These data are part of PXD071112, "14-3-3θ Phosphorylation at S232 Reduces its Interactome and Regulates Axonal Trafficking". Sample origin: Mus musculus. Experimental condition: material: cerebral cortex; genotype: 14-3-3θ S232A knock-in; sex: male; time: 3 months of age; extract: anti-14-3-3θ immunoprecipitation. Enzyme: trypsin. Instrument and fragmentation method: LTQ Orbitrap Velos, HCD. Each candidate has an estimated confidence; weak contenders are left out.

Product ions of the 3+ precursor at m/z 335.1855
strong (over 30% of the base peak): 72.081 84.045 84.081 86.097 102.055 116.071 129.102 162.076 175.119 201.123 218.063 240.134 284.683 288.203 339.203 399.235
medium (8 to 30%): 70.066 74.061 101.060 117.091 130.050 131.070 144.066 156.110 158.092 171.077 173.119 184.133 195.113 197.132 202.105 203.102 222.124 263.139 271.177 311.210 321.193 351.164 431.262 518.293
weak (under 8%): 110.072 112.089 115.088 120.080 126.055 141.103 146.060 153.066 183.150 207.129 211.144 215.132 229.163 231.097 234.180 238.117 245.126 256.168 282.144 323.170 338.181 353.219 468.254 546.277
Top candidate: EKVETELR (good, 90%)
Mods: none | Chemical formula: C42H74N12O16 | Calculated monoisotopic mass: 1002.5346 Da | Precursor mass error: +0.1 ppm | Matched intensity: 50% | Backbone bonds with an ion: 3 of 7 | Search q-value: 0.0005 | Neutral mass: 1002.535 Da | Order not shown by the fragments: E1-E4, T5-E6
Assignments: 72.08 -> V immonium, 74.06 -> T immonium, 84.05 -> E-H2O immonium, 84.08 -> K-NH3 immonium, 86.10 -> L/I immonium, 102.06 -> a1, 112.09 -> R-NH3 immonium, 158.09 -> y1-NH3, 175.12 -> y1, 240.13 -> b2-H2O, 271.18 -> y2-NH3, 288.20 -> y2, 339.20 -> b3-H2O, 399.24 -> y3-H2O, 468.25 -> b4-H2O, 518.29 -> y4